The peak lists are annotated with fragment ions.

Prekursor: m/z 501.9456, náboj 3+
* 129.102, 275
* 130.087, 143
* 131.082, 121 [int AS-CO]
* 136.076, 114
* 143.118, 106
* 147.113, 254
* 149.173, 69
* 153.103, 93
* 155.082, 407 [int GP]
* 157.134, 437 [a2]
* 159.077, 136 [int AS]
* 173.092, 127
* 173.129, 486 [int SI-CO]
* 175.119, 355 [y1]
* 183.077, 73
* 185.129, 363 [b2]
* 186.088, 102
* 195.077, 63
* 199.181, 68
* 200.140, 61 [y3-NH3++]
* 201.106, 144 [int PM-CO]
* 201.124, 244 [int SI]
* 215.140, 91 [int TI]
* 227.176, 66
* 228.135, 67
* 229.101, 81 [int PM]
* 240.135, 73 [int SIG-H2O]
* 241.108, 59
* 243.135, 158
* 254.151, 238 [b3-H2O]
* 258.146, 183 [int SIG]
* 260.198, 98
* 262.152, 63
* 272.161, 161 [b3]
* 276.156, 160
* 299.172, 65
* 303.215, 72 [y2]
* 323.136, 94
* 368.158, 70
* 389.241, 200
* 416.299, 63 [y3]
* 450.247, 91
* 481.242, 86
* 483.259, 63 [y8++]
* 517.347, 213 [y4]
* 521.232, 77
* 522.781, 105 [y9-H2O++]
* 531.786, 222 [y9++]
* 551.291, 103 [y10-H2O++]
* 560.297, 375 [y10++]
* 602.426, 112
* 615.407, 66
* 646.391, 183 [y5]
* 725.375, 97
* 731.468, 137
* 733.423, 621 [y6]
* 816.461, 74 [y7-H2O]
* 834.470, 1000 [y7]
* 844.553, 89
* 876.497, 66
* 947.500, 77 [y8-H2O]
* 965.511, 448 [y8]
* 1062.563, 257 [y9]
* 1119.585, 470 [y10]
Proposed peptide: IASIGPMTSETIKR
Confidence: 99%
Modifications: none
Chemical formula: C64H114N18O21S
Theoretical neutral mass: 1502.8127 Da
Precursor mass error: +1.5 ppm
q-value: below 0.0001
Protein match: uroporphyrinogen-III C-methyltransferase (cobA, D5RAQ2)
Measured neutral mass: 1502.815 Da
Residues the ladder does not order: I1-A2

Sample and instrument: Species of origin: Fusobacterium nucleatum subsp. nucleatum ATCC 23726. Sample conditions: strain: ATCC 23726; material: cells; genome: NZ_CP028109.1. Enzymatic digestion was performed using trypsin. MS2 spectra: HCD, acquired on Orbitrap Fusion.